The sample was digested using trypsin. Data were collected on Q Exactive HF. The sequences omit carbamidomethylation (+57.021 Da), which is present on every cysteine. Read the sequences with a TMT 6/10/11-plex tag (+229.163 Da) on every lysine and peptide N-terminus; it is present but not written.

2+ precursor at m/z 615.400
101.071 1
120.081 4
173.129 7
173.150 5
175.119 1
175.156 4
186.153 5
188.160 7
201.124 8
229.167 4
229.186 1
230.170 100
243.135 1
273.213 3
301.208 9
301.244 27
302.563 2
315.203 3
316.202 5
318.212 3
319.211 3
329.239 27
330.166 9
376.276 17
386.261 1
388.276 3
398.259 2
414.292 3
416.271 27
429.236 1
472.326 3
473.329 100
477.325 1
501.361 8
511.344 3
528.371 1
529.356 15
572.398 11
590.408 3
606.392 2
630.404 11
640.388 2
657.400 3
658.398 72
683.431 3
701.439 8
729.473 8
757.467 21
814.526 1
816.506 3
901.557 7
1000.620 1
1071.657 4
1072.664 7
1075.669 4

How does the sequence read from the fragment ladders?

The 2+ precursor at m/z 615.400 corresponds to a neutral mass of 1228.785 Da.

y-ion series, C-terminus onward, starting at 19.018 (water plus a proton):
y1 376.276: +357.258 = K(+229.16)
y2 473.329: +97.053 = P
y3 572.398: +99.069 = V
y4 701.439: +129.041 = E
y5 814.526: +113.087 = L/I
y6 901.557: +87.031 = S
Between the last y ion and the whole peptide (MH+): 328.24 = V with the terminal +229.16

b ladder from the N-terminus, baseline proton = 1.007:
b1 329.239: +328.232 = V with the terminal +229.16
b2 416.271: +87.032 = S
b3 529.356: +113.085 = L/I
b4 658.398: +129.042 = E
b5 757.467: +99.069 = V
From the last b ion to the whole peptide (MH+ - H2O): 454.32 = a gap (could be K(+229.16) + P, in either order)

Calculated mass 1228.780 Da; matched peptide VSIEVPK. The mass differences alone cannot distinguish L from I.

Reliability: near certain
Peak assignments: 473.329 y2+, 230.170 whole tag, 658.398 b4+, 329.239 b1+, 301.244 a1+, 416.271 b2+, 757.467 b5+, 376.276 y1+, 529.356 b3+, 630.404 a4+, 572.398 y3+, 330.166 internal SIE, 501.361 a3+, 201.124 internal SI, 729.473 a5+, 701.439 y4+, 173.129 internal SI-CO, 901.557 y6+, 511.344 b3-H2O+, 388.276 a2+, 683.431 y4-H2O+, 606.392 precursor-H2O++, 640.388 b4-H2O+, 398.259 b2-H2O+, 814.526 y5+, 243.135 internal IE, 429.236 internal SIEV